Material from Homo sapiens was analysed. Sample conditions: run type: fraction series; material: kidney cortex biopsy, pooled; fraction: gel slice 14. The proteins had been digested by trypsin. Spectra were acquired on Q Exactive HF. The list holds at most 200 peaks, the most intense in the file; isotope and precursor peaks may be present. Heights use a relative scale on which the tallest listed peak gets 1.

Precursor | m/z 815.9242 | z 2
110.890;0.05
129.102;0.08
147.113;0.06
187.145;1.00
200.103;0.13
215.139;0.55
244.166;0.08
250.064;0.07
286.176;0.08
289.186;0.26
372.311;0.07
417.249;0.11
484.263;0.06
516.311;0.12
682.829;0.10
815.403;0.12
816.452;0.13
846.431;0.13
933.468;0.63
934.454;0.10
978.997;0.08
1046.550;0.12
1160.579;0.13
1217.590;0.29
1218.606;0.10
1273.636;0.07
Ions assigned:
147.113 y1 +K
289.186 y3 +AA
417.249 y4 +Q
516.311 y5 +V
846.431 y8 +NTD
933.468 y9 +S
1046.550 y10 +L
1160.579 y11 +N
1217.590 y12 +G
215.139 b2 +TI
286.176 b3 +A
129.102 y1-H2O
187.145 a2
200.103 int AQ
Candidate: TIAQGNLSNTDVQAAK, probability 99%
Modified residues: none; Theoretical neutral mass: 1629.8322 Da; Precursor error: +1.0 ppm; Explained intensity: 78%; From protein: Cytochrome b-c1 complex subunit 2, mitochondrial (UQCRC2, P22695); Location: 360-375; Residues whose order the peaks leave open: T1-I2, N9-D11